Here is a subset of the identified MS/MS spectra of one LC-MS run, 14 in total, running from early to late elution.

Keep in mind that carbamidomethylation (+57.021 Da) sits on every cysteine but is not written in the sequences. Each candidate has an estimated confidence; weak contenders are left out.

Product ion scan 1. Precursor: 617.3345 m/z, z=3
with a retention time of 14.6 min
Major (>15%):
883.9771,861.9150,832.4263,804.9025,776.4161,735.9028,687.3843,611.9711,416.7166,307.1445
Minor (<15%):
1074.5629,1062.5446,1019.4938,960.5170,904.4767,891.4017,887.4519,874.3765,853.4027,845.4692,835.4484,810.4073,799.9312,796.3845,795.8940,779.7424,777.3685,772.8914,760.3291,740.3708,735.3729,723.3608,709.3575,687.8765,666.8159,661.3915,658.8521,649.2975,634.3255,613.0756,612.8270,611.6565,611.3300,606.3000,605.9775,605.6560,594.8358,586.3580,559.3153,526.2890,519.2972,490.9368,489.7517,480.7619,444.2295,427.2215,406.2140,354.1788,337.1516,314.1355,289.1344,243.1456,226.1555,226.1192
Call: KIGTSVTTGTQDSGELKK, probability 0.90
Labelled peaks: 776.4161 = y7; 804.9025 = y16 2+; 611.6565 = precursor-NH3 3+; 661.3915 = y6; 611.3300 = precursor-H2O 3+; 1062.5446 = y10; 795.8940 = y16-H2O 2+; 586.3580 = b6; 904.4767 = y8; 1074.5629 = b11; 444.2295 = y8-NH3 2+; 887.4519 = y8-NH3; 845.4692 = b9; 796.3845 = y16-NH3 2+
Likely co-fragmented peptide: KNEYNQNKPTDIVCK [z=3] - 243.1456 = b2; 307.1445 = y2; 406.2140 = y3; 519.2972 = y4; 634.3255 = y5; 649.2975 = b5; 735.3729 = y6; 832.4263 = y7; 891.4017 = b7; 960.5170 = y8; 1019.4938 = b8

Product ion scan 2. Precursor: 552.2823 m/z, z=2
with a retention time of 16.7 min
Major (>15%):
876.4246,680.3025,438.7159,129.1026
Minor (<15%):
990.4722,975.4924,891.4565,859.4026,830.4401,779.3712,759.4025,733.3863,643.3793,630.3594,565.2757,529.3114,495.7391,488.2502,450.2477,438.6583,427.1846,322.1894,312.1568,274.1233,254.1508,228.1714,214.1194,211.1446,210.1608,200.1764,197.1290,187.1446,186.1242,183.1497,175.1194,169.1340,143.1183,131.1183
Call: ICAETGVTPR, probability 0.90
Labelled peaks: 830.4401 = y8; 759.4025 = y7; 630.3594 = y6; 175.1194 = y1; 274.1233 = b2; 990.4722 = y9; 529.3114 = y5; 495.7391 = y9 2+
Likely co-fragmented peptide: KVPVDDQFR [z=2] - 228.1714 = b2; 322.1894 = y2; 450.2477 = y3; 565.2757 = y4; 680.3025 = y5; 779.3712 = y6; 876.4246 = y7; 975.4924 = y8

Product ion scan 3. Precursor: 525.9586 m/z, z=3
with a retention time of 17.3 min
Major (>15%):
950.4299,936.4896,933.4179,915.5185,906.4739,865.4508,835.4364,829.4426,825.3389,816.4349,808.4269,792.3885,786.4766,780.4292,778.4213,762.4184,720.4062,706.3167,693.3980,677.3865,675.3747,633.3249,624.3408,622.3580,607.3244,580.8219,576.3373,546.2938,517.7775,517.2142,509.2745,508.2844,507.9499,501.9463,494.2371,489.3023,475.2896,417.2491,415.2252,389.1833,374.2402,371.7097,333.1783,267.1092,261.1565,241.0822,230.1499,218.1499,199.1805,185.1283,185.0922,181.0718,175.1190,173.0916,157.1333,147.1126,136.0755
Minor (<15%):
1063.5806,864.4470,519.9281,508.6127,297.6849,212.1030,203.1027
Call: EATKPLASTTTTIGGK, probability 0.99
Labelled peaks: 576.3373 = y6; 677.3865 = y7; 865.4508 = y9; 261.1565 = y3; 147.1126 = y1; 622.3580 = b6-H2O; 475.2896 = y5; 693.3980 = b7-H2O; 778.4213 = y8; 374.2402 = y4; 936.4896 = y10; 173.0916 = a2; 509.2745 = b5-H2O; 780.4292 = b8-H2O
Likely co-fragmented peptide: HENIIIDAK [z=2] - 218.1499 = y2; 267.1092 = b2; 333.1783 = y3; 494.2371 = b4; 607.3244 = b5; 720.4062 = b6; 786.4766 = y7; 835.4364 = b7; 906.4739 = b8; 915.5185 = y8

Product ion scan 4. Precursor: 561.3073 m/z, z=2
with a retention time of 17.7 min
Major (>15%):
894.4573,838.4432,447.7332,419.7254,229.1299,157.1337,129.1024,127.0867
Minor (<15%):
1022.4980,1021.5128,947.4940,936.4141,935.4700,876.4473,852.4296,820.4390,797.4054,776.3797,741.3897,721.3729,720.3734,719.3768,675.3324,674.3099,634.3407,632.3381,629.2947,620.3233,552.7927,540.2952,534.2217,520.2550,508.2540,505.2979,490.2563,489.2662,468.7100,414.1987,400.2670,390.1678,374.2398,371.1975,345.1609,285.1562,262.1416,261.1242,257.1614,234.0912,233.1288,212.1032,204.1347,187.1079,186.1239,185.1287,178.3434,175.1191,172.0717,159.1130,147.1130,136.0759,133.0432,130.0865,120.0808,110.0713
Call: RLVASSFADR, probability 0.90
Labelled peaks: 175.1191 = y1; 552.7927 = precursor-NH3 2+; 947.4940 = b9; 508.2540 = y4; 852.4296 = y8; 120.0808 = F immonium

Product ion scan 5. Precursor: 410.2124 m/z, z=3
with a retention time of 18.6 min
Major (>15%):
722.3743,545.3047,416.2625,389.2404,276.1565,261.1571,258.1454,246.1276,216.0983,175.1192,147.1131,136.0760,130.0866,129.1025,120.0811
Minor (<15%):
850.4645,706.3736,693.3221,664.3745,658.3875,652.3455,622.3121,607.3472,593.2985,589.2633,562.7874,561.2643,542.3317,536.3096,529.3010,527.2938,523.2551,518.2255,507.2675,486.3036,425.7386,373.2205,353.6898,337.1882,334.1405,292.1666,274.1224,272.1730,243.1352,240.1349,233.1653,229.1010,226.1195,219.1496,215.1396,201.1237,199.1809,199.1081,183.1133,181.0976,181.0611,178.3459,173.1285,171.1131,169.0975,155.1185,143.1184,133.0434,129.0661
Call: SQYKDAFLEK, probability 0.99
Labelled peaks: 129.1025 = y1-H2O; 120.0811 = F immonium; 136.0760 = Y immonium; 147.1131 = y1; 722.3743 = y6; 130.0866 = y1-NH3; 258.1454 = y2-H2O; 389.2404 = y3; 276.1565 = y2; 216.0983 = b2; 536.3096 = y4; 562.7874 = y9-NH3 2+; 334.1405 = DAF internal; 607.3472 = y5; 425.7386 = y7 2+; 507.2675 = y8 2+; 850.4645 = y7; 693.3221 = b6

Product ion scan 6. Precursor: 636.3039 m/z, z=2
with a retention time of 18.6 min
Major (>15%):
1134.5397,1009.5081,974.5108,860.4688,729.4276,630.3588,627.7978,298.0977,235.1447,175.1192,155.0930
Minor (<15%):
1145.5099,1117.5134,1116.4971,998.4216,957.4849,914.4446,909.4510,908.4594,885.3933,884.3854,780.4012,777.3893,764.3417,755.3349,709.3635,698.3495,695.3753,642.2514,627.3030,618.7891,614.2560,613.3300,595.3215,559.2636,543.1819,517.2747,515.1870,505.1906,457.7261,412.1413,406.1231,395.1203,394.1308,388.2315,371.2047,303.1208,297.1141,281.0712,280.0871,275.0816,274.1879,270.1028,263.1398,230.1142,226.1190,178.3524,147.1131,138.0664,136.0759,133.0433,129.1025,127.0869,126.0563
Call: HCNMVLENVR, probability 0.99
Labelled peaks: 1134.5397 = y9; 974.5108 = y8; 298.0977 = b2; 860.4688 = y7; 630.3588 = y5; 729.4276 = y6; 175.1192 = y1; 627.7978 = precursor-NH3 2+; 627.3030 = precursor-H2O 2+; 388.2315 = y3; 394.1308 = b3-H2O; 517.2747 = y4; 642.2514 = b5; 543.1819 = b4; 270.1028 = a2; 957.4849 = y8-NH3; 406.1231 = CNM internal; 1117.5134 = y9-NH3; 412.1413 = b3; 275.0816 = CN internal; 884.3854 = b7; 755.3349 = b6; 998.4216 = b8; 505.1906 = CNMV internal; 515.1870 = a4; 133.0433 = C(cam) immonium; 371.2047 = y3-NH3; 274.1879 = y2; 614.2560 = a5; 280.0871 = b2-H2O; 613.3300 = y5-NH3; 559.2636 = y9-NH3 2+

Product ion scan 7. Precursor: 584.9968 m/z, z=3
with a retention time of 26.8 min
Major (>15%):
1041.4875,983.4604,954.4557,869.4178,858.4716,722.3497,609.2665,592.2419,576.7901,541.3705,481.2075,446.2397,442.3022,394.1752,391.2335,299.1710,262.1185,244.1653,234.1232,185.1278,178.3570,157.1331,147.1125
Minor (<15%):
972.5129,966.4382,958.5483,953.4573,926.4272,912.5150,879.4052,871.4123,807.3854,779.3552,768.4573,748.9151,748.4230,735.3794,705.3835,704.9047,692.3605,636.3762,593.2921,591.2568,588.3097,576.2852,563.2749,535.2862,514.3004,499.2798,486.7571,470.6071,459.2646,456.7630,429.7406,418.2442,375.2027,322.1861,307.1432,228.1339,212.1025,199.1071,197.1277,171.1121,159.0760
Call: SAVSHSIIWSRPLTAK, probability 0.90
Labelled peaks: 147.1125 = y1; 499.2798 = y13 3+; 748.4230 = y13 2+; 159.0760 = b2; 704.9047 = y12 2+; 636.3762 = y11 2+; 958.5483 = y8
Likely co-fragmented peptide: ALNFIQSSCK [z=2] - 185.1278 = b2; 299.1710 = b3; 307.1432 = y2; 394.1752 = y3; 446.2397 = b4; 481.2075 = y4; 609.2665 = y5; 722.3497 = y6; 869.4178 = y7; 983.4604 = y8

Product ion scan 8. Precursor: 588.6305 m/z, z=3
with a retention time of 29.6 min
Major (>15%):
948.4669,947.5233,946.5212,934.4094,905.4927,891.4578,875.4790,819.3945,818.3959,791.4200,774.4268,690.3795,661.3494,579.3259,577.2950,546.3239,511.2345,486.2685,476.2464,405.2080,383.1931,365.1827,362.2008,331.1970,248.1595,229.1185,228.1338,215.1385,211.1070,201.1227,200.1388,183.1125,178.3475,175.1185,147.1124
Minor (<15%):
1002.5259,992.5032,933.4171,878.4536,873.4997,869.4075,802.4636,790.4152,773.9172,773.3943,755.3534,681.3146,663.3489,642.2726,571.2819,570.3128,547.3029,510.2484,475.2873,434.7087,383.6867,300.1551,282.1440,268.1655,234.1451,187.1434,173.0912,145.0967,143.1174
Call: QYVHMLNSTLTATER, probability 0.98
Labelled peaks: 577.2950 = y5; 690.3795 = y6; 476.2464 = y4; 175.1185 = y1; 511.2345 = b4-NH3; 818.3959 = y14 2+; 791.4200 = y7; 405.2080 = y3; 434.7087 = b7-H2O 2+; 642.2726 = b5-NH3; 755.3534 = b6-NH3; 869.4075 = b7-NH3; 878.4536 = y8; 992.5032 = y9; 510.2484 = b4-H2O
Likely co-fragmented peptide: EVATLDALQSK [z=2] - 147.1124 = y1; 229.1185 = b2; 234.1451 = y2; 300.1551 = b3; 362.2008 = y3; 475.2873 = y4; 546.3239 = y5; 661.3494 = y6; 875.4790 = y8; 946.5212 = y9

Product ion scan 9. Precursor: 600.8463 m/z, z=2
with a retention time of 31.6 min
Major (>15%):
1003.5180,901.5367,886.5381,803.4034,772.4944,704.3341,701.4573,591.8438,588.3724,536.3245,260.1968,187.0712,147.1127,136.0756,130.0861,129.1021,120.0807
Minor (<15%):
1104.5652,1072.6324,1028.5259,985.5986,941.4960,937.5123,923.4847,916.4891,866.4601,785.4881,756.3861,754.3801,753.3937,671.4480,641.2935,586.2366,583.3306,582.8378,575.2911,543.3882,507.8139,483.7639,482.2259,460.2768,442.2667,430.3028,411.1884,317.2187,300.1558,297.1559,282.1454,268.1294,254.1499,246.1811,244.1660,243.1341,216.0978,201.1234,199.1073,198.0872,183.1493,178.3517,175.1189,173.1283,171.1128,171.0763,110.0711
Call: EGLEALKAELK, probability 0.99
Labelled peaks: 591.8438 = precursor-H2O 2+; 147.1127 = y1; 772.4944 = y7; 129.1021 = y1-H2O; 260.1968 = y2; 901.5367 = y8; 701.4573 = y6; 588.3724 = y5; 187.0712 = b2; 130.0861 = y1-NH3; 536.3245 = y10 2+; 460.2768 = y4; 941.4960 = b9; 171.1128 = GL internal; 482.2259 = b5-H2O; 300.1558 = b3; 923.4847 = b9-H2O; 442.2667 = y4-H2O; 507.8139 = y9 2+; 411.1884 = b4-H2O; 282.1454 = b3-H2O; 243.1341 = LE internal

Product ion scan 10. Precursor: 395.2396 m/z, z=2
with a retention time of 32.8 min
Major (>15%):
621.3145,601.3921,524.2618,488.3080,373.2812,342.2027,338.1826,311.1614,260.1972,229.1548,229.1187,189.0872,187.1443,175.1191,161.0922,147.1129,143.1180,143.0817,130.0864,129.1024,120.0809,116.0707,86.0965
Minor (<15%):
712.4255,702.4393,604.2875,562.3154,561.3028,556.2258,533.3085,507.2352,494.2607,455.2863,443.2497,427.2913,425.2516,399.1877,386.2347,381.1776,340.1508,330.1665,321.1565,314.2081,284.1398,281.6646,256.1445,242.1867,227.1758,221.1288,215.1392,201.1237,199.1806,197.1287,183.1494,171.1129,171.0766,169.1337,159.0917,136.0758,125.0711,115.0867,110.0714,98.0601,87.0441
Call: STLDLLK, probability 0.99
Labelled peaks: 86.0965 = L/I immonium; 601.3921 = y5; 161.0922 = a2; 342.2027 = LDL internal; 147.1129 = y1; 488.3080 = y4; 260.1972 = y2; 189.0872 = b2; 129.1024 = y1-H2O; 373.2812 = y3; 130.0864 = y1-NH3; 702.4393 = y6; 171.0766 = b2-H2O; 330.1665 = TLD internal; 386.2347 = precursor-H2O 2+; 242.1867 = y2-H2O; 399.1877 = b4-H2O; 443.2497 = TLDL internal; 455.2863 = LDLL internal

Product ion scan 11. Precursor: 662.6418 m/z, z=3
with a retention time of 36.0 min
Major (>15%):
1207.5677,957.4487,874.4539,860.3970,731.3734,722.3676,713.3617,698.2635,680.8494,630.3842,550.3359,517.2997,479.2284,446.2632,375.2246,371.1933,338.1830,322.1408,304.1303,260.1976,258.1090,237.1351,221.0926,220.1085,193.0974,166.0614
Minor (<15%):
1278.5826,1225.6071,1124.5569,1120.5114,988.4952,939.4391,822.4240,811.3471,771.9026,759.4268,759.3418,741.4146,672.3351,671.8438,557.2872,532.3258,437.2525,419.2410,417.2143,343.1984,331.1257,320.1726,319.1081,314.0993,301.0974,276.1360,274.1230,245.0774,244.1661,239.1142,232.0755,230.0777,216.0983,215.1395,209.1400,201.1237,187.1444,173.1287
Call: GYTLLCASYPTSDCHIK, probability 0.99
Labelled peaks: 957.4487 = y8; 260.1976 = y2; 193.0974 = a2; 304.1303 = b3-H2O; 479.2284 = y8 2+; 322.1408 = b3; 221.0926 = b2; 860.3970 = y7; 301.0974 = CAS-H2O internal; 319.1081 = CAS internal; 1120.5114 = y9; 1278.5826 = y11; 557.2872 = y4; 417.2143 = b4-H2O; 939.4391 = y8-H2O; 759.3418 = y6
Likely co-fragmented peptide: VHTVLISTQHDETVTNDEIAADLK [z=4] - 237.1351 = b2; 338.1830 = b3; 375.2246 = y3; 437.2525 = b4; 446.2632 = y4; 517.2997 = y5; 550.3359 = b5; 630.3842 = y6; 759.4268 = y7; 874.4539 = y8; 988.4952 = y9

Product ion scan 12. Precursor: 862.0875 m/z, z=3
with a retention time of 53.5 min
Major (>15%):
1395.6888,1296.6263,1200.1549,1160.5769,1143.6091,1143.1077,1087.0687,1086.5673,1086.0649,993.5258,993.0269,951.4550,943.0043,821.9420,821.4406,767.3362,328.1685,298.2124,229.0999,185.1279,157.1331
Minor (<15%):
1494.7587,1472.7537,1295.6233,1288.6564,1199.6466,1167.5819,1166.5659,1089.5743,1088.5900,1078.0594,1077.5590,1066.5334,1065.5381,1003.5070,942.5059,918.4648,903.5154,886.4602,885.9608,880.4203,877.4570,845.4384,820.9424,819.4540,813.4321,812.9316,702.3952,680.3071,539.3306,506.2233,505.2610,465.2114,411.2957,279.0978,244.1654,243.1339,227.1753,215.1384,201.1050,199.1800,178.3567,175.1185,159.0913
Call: LEIPHVDGIDCVDGIAISSQCSAK, probability 0.90
Labelled peaks: 951.4550 = y9; 767.3362 = y7; 880.4203 = y8; 243.1339 = b2; 465.2114 = y4; 215.1384 = a2; 680.3071 = y6; 1089.5743 = b10

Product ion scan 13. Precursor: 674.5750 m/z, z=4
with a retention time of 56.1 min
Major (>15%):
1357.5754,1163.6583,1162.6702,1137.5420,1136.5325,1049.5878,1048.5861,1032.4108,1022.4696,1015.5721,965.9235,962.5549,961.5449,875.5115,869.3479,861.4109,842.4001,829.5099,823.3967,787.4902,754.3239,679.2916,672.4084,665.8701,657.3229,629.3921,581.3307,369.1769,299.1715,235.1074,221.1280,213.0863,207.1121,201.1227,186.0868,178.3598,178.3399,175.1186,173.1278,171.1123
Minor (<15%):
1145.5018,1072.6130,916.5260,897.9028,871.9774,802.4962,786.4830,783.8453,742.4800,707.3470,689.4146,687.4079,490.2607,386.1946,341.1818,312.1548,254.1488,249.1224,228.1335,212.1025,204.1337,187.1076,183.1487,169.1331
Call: LGGPVDILHLDAHPDIYDCFEGNK, probability 0.90
Labelled peaks: 1357.5754 = y11; 171.1123 = b2; 965.9235 = y16 2+; 861.4109 = y23 3+; 679.2916 = y11 2+; 1022.4696 = y17 2+; 1136.5325 = y19 2+; 823.3967 = y21 3+; 369.1769 = GPVD internal; 754.3239 = y6; 1032.4108 = y8; 842.4001 = y22 3+; 869.3479 = y7; 312.1548 = PVD internal; 254.1488 = GPV internal; 212.1025 = GGP internal; 1145.5018 = y9; 228.1335 = b3

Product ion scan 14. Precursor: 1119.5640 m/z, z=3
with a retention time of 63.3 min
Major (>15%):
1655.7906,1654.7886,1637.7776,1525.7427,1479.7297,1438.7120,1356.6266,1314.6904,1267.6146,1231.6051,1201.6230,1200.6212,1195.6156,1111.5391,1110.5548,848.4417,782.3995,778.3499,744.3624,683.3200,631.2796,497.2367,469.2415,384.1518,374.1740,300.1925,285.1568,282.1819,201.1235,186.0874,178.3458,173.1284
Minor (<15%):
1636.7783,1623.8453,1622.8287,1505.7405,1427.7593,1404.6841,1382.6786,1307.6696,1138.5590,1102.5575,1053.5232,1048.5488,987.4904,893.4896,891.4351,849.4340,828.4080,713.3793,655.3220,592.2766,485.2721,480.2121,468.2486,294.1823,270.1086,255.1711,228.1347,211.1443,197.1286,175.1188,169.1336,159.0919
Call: SLVVPGDNIWVNVDVLMTHDVCGPGAFGIFK, probability 0.90
Labelled peaks: 201.1235 = b2; 300.1925 = b3; 173.1284 = a2; 497.2367 = PGDNI internal; 384.1518 = PGDN internal; 744.3624 = y14-H2O 2+; 782.3995 = b8; 1479.7297 = y27 2+; 282.1819 = b3-H2O; 683.3200 = PGDNIW internal; 1637.7776 = y15 13C; 1438.7120 = b27-NH3 2+; 1267.6146 = y12; 1231.6051 = y22 2+; 1636.7783 = y15; 159.0919 = W immonium; 893.4896 = y9; 1404.6841 = y13; 1505.7405 = y14; 1053.5232 = y10; 294.1823 = y2; 270.1086 = PGD internal; 1138.5590 = y21 2+

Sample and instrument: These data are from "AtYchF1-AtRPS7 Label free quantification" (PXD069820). The sample was taken from Arabidopsis thaliana. Label-free proteomics of Arabidopsis seedlings overexpressing AtYchF1 or AtRPS7 in their respective knockdown mutant backgrounds. Lines expressing interaction-deficient mutant forms are included to assess the functional significance of the YchF1–RPS7 interaction, with Columbia wild type as a control. Experimental condition: material: whole seedlings; time: 11 days old. The digest was prepared with trypsin. The spectra come from Orbitrap Fusion Lumos, and fragmentation was by HCD.